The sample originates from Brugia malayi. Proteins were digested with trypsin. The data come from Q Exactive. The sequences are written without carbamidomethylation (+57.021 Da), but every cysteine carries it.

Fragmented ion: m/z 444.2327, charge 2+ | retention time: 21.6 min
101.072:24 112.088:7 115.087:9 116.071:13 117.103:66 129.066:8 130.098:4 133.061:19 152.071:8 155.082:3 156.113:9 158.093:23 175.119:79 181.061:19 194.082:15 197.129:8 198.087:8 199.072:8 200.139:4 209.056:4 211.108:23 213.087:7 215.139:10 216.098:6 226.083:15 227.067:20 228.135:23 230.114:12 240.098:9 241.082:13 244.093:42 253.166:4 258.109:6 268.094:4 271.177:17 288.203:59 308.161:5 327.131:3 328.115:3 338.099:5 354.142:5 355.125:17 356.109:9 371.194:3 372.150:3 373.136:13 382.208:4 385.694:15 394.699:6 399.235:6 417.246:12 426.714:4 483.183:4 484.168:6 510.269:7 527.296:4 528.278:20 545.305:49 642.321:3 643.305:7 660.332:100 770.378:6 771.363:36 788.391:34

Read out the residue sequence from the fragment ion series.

The precursor at m/z 444.2327, charge 2+, has a neutral mass of 886.451 Da.

y-ion ladder, read starting at the C-terminus, from H2O plus a proton (19.018):
y1 175.119: +156.101 = R
y2 288.203: +113.084 = L/I
y3 417.246: +129.043 = E
y4 545.305: +128.059 = Q
y5 660.332: +115.027 = D
y6 788.391: +128.059 = Q
Delta (MH+ - last y): 99.07 = V

The peptide matched here is VQDQEIR; its mass is calculated as 886.451 Da. The steps do not tell L from I, so the letters chosen there are not shown by the ladders.

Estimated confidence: confident, 99%
Fragment annotation:
  660.332 y5
  175.119 y1
  288.203 y2
  545.305 y4
  244.093 int QD
  771.363 y6-NH3
  788.391 y6
  101.072 Q immonium
  211.108 b2-NH3
  158.093 y1-NH3
  228.135 b2
  528.278 y4-NH3
  271.177 y2-NH3
  355.125 int DQE-H2O
  385.694 y6-H2O^2+
  373.136 int DQE
  417.246 y3
  230.114 int QE-CO
  240.098 int QE-H2O
  112.088 R-NH3 immonium
  643.305 y5-NH3
  399.235 y3-H2O
  258.109 int QE
  394.699 y6^2+
  770.378 y6-H2O
  216.098 int QD-CO
  200.139 a2
  527.296 y4-H2O
  372.150 int QDQ
  642.321 y5-H2O
  371.194 int QEI